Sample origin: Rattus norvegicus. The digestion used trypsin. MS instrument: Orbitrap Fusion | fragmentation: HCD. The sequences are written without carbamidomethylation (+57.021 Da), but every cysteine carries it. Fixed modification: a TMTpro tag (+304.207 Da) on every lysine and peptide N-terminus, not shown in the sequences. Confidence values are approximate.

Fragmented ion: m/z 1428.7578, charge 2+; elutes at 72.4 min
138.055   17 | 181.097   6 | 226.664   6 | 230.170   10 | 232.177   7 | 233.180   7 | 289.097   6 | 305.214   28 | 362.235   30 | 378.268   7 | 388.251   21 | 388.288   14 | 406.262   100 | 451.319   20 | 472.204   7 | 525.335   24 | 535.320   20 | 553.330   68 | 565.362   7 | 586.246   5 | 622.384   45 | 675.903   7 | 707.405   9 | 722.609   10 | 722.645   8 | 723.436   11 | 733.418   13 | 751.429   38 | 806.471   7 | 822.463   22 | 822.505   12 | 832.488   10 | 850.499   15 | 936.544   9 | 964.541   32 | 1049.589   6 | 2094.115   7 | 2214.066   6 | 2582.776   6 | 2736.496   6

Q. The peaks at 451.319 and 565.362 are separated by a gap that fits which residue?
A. Observed difference: 114.043. Matching residue: asparagine (N). Residue mass: 114.043.

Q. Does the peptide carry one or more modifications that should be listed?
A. No, none to report.

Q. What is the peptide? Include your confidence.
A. TFPTVNPSTGEVICQVAEGNK
P(correct): 99%

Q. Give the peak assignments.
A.
406.262: b1
553.330: b2
622.384: y3
751.429: b4
964.541: b6
305.214: whole tag
525.335: a2
822.463: y5
535.320: b2-H2O
451.319: y1
850.499: b5
733.418: b4-H2O
822.505: a5
723.436: a4
832.488: b5-H2O
936.544: a6
472.204: int PSTGE
565.362: y2
378.268: a1
289.097: int CQ
1049.589: y7

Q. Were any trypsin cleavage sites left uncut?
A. The peptide contains none.